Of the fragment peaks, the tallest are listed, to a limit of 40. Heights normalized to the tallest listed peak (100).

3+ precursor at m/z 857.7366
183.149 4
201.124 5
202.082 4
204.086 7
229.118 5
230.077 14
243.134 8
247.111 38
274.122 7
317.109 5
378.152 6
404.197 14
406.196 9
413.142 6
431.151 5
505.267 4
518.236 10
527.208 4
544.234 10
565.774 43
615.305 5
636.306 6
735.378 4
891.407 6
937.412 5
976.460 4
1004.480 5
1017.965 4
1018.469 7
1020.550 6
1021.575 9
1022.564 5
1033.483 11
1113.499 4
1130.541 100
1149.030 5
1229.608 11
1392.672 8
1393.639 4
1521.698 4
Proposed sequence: DNSNLYMVLEYVPGGEMFSHLR
Confidence in the match: 0.99
Modified residues: none
Molecular formula: C114H171N29O35S2
Calculated monoisotopic mass: 2570.1934 Da
Matched intensity: 62%
Bond coverage: 11 of 21
Source protein: cAMP-dependent protein kinase (PSYICH_LOCUS2986, A0A9P0G7V8)
Labelled peaks: 202.082 [a2]; 230.077 [b2]; 243.134 [LE internal]; 317.109 [b3]; 406.196 [LEY internal]; 413.142 [b4-H2O]; 431.151 [b4]; 505.267 [VLEY internal]; 527.208 [b5-NH3]; 544.234 [b5]; 565.774 [y10(2+)]; 615.305 [y11(2+)]; 937.412 [b8]; 976.460 [y8]; 1033.483 [y9]; 1130.541 [y10]; 1229.608 [y11]; 1392.672 [y12]; 1521.698 [y13]

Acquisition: Sample: Psylliodes chrysocephalus. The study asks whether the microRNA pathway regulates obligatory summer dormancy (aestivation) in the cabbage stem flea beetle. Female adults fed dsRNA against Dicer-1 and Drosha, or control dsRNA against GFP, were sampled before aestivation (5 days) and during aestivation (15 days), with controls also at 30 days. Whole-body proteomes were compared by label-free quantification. Recorded for this sample: material: whole body, adult females (pool of 4). Enzyme: trypsin. Fragmentation was carried out by HCD, with Q Exactive as the instrument.